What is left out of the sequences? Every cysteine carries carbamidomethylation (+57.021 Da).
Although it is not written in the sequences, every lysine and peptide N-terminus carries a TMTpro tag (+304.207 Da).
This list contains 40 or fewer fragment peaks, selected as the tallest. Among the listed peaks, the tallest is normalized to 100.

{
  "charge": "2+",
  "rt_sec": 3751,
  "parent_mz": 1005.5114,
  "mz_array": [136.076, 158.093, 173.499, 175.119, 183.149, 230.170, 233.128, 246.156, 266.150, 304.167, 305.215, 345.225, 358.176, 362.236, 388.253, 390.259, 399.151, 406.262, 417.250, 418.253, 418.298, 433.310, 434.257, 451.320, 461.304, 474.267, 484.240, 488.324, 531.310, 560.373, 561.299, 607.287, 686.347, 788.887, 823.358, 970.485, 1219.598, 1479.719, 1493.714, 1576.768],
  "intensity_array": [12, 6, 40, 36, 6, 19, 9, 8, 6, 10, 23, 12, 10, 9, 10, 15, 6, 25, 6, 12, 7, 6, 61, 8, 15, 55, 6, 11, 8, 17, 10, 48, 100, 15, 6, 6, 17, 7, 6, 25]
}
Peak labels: 175.119 [y1+]; 607.287 [y5+]; 823.358 [y7+]; 1219.598 [y11+]; 1479.719 [y13+]; 1576.768 [y14+]; 788.887 [y14++]; 434.257 [b1+]; 531.310 [b2+]; 158.093 [y1-NH3+]; 406.262 [a1+]; 358.176 [internal-PPY]; 136.076 [Y immonium]; 305.215 [intact tag]
Possible identities:
#1 EPPYPSVLTDATMER - 99%
Precursor error: -0.9 ppm
Explained intensity: 42%
Bonds covered: 6 of 14
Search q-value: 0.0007
Measured neutral mass: 2009.008 Da
Residues the ladder does not order: P3-Y4, P5-L8, T9-D10, A11-E14

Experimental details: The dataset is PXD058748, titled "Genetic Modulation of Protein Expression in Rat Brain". Sample: Rattus norvegicus. Recorded for this sample: material: whole brain. Digest: trypsin. For these measurements the instrument was Orbitrap Fusion and fragmentation was done by HCD.